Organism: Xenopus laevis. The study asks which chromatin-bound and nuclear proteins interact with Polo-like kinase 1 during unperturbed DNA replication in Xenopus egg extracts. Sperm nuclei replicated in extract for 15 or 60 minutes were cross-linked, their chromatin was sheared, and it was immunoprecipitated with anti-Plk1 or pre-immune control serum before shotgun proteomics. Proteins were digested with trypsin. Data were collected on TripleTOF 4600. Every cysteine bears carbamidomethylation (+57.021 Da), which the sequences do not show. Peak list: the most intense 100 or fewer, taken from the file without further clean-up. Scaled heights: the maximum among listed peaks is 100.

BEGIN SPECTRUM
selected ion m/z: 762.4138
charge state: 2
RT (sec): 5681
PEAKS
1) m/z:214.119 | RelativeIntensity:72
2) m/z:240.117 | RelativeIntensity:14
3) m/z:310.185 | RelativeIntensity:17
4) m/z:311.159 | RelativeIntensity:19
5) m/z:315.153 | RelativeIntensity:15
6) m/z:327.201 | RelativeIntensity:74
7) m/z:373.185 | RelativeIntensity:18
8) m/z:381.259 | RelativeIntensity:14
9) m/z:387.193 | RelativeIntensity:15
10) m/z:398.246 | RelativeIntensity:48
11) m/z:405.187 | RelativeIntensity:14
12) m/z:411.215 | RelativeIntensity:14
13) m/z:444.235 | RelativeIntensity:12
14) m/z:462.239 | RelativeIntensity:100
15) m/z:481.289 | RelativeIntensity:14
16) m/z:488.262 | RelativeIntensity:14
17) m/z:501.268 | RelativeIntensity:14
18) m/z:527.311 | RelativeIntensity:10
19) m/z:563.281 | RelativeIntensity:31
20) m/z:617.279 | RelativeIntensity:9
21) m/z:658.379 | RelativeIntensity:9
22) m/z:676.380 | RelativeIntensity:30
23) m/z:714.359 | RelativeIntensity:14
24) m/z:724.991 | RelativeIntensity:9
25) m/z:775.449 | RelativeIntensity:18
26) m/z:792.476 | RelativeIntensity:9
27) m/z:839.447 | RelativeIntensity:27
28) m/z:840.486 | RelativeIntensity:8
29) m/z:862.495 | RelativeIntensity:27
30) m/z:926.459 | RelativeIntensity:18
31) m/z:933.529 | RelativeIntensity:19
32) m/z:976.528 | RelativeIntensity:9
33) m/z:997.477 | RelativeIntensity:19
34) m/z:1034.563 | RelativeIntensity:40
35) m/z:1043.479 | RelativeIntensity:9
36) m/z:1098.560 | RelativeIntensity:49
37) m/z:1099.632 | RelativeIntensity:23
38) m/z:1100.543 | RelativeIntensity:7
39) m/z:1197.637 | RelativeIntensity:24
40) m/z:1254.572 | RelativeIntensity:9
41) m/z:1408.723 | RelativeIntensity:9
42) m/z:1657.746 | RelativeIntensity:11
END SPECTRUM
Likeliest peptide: VNLVTASYITPAM(ox)K
Reliability: confident
Mods: oxidation on M13
Precursor error: +4.3 ppm
Matched intensity: 48%
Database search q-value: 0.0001
Precursor neutral mass: 1522.813 Da
Residues the ladder does not order: V1-N2, P11-K14
Marked peaks: b(2) at 214.119, b(3) at 327.201, y(7)-H2O++ at 411.215, y(4) at 462.239, b(5) at 527.311, y(5) at 563.281, y(6) at 676.380, y(7) at 839.447, y(8) at 926.459, y(10) at 1098.560, y(11) at 1197.637